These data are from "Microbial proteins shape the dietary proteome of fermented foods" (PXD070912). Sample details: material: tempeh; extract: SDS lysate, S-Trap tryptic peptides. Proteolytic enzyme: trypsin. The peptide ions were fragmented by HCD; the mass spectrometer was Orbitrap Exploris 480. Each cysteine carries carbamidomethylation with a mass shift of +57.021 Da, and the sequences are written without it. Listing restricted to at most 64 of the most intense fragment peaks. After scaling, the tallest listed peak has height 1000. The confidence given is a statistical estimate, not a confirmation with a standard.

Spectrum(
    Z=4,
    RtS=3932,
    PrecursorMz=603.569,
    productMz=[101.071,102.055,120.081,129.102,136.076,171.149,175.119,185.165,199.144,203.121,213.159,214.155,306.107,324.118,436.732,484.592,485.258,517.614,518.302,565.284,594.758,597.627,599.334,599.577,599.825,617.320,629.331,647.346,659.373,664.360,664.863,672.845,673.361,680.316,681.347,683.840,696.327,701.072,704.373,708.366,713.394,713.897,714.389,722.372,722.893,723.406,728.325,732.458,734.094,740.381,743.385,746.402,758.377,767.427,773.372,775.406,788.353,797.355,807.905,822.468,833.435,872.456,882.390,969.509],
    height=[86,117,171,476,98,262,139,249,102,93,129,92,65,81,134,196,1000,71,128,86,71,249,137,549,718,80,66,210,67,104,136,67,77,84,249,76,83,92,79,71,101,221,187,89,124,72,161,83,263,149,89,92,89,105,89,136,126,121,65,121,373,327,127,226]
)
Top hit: DNKKFTFAGKDNIVSSLDNVAK (60%) or another sequence or form (40%)
Precursor neutral mass: 2410.247 Da
Fragment matches: 659.373 y6; 746.402 y7; 833.435 y8; 683.840 b12^2+; 740.381 b13^2+; 129.102 y1-18; 120.081 imm F